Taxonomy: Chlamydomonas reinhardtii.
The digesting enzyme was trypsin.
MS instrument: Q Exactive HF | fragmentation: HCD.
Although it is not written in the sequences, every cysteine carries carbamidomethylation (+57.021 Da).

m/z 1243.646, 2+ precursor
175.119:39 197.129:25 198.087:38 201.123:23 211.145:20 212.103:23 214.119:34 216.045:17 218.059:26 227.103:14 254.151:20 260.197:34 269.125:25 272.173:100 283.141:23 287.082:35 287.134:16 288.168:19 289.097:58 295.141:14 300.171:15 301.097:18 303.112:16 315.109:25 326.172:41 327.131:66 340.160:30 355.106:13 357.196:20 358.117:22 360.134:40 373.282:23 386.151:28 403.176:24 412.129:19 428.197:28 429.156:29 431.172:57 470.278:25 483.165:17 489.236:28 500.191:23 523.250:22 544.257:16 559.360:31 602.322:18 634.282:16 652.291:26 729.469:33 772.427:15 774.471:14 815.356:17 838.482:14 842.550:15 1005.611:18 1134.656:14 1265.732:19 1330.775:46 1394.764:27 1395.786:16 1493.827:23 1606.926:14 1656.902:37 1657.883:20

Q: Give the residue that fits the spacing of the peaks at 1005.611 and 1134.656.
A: Here the gap is 129.045, a match for glutamate (E) with its residue mass of 129.043.

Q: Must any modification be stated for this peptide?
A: None to report.

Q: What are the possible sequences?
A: GCAAAISAQPNDPVEYLGLWLLK
Match confidence: almost certain

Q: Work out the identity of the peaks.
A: int PND = 327.131 | b3 = 289.097 | b5 = 431.172 | y11 = 1330.775 | int PVE = 326.172 | b4 = 360.134 | y14 = 1656.902 | int AAA = 214.119 | y2 = 260.197 | y6 = 729.469 | y4 = 559.360 | int QPN = 340.160 | int PVEY = 489.236 | b2 = 218.059 | int PNDPVE = 652.291 | int LGLW = 470.278 | int SAQ-H2O = 269.125 | a5 = 403.176 | y3 = 373.282 | int PNDPV = 523.250 | int GLW = 357.196 | y8 = 1005.611 | int PVEYL = 602.322 | int CAA = 303.112 | b6 = 544.257 | int SAQ = 287.134 | y7 = 842.550 | y9 = 1134.656

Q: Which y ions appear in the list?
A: y2, y3, y4, y6, y7, y8, y9, y11 and y14.